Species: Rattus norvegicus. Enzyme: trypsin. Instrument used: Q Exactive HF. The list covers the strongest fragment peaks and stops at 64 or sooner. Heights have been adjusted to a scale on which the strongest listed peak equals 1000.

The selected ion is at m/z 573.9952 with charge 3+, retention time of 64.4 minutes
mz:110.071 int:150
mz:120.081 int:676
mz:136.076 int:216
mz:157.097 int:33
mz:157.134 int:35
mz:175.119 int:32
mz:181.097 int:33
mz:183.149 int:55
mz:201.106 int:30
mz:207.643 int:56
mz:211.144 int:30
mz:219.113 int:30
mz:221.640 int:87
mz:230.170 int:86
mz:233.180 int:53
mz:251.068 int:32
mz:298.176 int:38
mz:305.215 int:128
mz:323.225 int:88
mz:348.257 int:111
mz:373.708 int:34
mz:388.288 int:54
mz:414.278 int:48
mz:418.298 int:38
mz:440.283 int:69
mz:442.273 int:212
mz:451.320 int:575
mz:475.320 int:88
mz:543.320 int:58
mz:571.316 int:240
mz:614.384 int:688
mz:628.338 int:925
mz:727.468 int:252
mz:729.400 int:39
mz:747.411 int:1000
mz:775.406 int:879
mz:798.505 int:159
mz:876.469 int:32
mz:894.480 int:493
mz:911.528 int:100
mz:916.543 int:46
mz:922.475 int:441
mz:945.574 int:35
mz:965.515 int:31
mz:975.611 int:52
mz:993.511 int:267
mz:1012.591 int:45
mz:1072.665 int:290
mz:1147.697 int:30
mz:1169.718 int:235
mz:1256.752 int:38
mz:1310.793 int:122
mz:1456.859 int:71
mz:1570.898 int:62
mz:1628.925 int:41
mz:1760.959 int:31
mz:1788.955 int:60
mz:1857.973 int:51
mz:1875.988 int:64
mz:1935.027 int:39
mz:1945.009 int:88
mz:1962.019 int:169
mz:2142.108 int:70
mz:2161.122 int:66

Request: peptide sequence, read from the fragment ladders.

From precursor m/z 573.9952 and charge 3+, the neutral mass comes to 1718.964 Da.

From the C-terminus, the y series, with water plus one proton (19.018) as its origin:
y1 451.320: +432.302 = K(+304.21)
y2 614.384: +163.064 = Y
y3 727.468: +113.084 = L/I
y4 798.505: +71.037 = A
y5 945.574: +147.069 = F
Spacing between the final y ion and MH+: 774.40 = an open gap

From a start of one proton (1.007), the b ions read from the N-terminal end:
b1 442.273: +441.266 = H with the terminal +304.21
b2 571.316: +129.043 = E
b3 628.338: +57.022 = G
b4 775.406: +147.068 = F
b5 922.475: +147.069 = F
b6 993.511: +71.036 = A
Remaining mass between the last b ion and MH+ - H2O: 708.45 = an open gap

(tmtpro)-HEGFFALYK(tmtpro) is the matched peptide, and its calculated mass is 1718.964 Da. The steps do not tell L from I, so the letters chosen there are not shown by the ladders.

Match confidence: very strong
Peak identities:
| m/z | ion |
|---|---|
| 110.071 | immonium H |
| 120.081 | immonium F |
| 136.076 | immonium Y |
| 219.113 | int. FA |
| 221.640 | b1(2+) |
| 305.215 | tag ion |
| 414.278 | a1 |
| 442.273 | b1 |
| 451.320 | y1 |
| 543.320 | a2 |
| 571.316 | b2 |
| 614.384 | y2 |
| 628.338 | b3 |
| 727.468 | y3 |
| 747.411 | a4 |
| 775.406 | b4 |
| 798.505 | y4 |
| 894.480 | a5 |
| 922.475 | b5 |
| 945.574 | y5 |
| 965.515 | a6 |
| 993.511 | b6 |